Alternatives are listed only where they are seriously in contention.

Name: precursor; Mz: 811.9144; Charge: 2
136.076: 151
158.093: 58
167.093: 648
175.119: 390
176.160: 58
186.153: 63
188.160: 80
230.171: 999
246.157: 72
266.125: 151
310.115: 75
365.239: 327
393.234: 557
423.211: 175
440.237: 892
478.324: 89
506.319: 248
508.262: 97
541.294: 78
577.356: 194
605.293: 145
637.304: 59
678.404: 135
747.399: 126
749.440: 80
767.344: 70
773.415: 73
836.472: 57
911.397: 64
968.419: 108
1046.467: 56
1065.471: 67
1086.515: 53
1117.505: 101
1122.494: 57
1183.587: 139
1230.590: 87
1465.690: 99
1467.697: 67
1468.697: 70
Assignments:
175.12,y1 +R
246.16,y2 +A
440.24,y3 +H[Carbamidomethyl]
1046.47,y9
1117.51,y10 +A
1230.59,y11 +L
393.23,b1 +[TMT6plex]-Y
506.32,b2 +L
577.36,b3 +A
678.40,b4 +T
749.44,b5 +A
836.47,b6 +S
1183.59,b9 +TMD
158.09,y1-NH3
423.21,y3-NH3
365.24,a1
478.32,a2
266.13,int(H[Carbamidomethyl]A)
310.12,int(DH[Carbamidomethyl])
136.08,immonium Y
230.17,tag ion
Match: [TMT6plex]-YLATASTMDH[Carbamidomethyl]AR
Assignment confidence: 90%
Lower-ranked matches: none
Molecular formula: C66[13C]4H112N19[15N]O22S | Calculated monoisotopic mass: 1621.8085 Da | Error: +3.5 ppm | Matched intensity: 71% | Cleavages seen: 9 of 11 | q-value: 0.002 | Source protein: Myelin basic protein (Mbp, P04370) | Measured neutral mass: 1621.814 Da

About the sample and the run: In terms of species, the sample is from Mus musculus. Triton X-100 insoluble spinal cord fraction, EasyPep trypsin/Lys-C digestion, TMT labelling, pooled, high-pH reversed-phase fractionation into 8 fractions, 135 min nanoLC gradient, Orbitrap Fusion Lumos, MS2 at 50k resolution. Recorded for this sample: material: spinal cord, Triton X-100 insoluble fraction; extract: 0.5% Triton X-100 insoluble fraction. Digest: trypsin. Data acquired on Orbitrap Fusion Lumos.